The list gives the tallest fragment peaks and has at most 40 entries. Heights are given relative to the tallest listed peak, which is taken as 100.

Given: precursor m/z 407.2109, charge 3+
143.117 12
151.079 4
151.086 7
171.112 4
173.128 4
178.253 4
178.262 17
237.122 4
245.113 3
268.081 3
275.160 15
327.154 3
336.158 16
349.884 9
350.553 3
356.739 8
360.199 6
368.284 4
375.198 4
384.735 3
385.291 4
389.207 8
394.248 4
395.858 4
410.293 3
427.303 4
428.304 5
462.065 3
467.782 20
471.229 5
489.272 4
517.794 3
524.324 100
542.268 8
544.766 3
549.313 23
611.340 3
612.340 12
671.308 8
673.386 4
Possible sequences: {"RQGEAEFNRI": "fairly high, 90%"}
Elemental formula: C51H82N18O17
Share of listed intensity explained: 23%
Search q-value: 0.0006
Protein: Alpha-actinin-4 (ACTN4, O43707)
Position in protein: 805-814
Neutral mass: 1218.611 Da
Stretches of unproven order: R1-E4, F7-R9
Fragment matches:
143.117 12 unknown
151.079 4 unknown
151.086 7 unknown
171.112 4 unknown
173.128 4 unknown
178.253 4 unknown
178.262 17 unknown
237.122 4 unknown
245.113 3 unknown
268.081 3 unknown
275.160 15 y4 2+
327.154 3 b6-H2O 2+
336.158 16 b6 2+
349.884 9 unknown
350.553 3 unknown
356.739 8 unknown
360.199 6 unknown
368.284 4 unknown
375.198 4 y6 2+
384.735 3 unknown
385.291 4 unknown
389.207 8 unknown
394.248 4 unknown
395.858 4 unknown
410.293 3 unknown
427.303 4 unknown
428.304 5 unknown
462.065 3 unknown
467.782 20 unknown
471.229 5 b4
489.272 4 unknown
517.794 3 unknown
524.324 100 unknown
542.268 8 b5
544.766 3 b9 2+
549.313 23 y4
611.340 3 unknown
612.340 12 unknown
671.308 8 b6
673.386 4 unknown

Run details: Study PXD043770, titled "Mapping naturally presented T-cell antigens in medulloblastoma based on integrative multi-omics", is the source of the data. The biological material was derived from Homo sapiens. Experimental condition: material: brain tumor tissue; clinical group: medulloblastoma; extract: HLA class I immunoprecipitation (W6/32). A protease was not used on the sample before the peptides were measured. Peptides were fragmented with CID and the spectra were recorded on Orbitrap Fusion Lumos.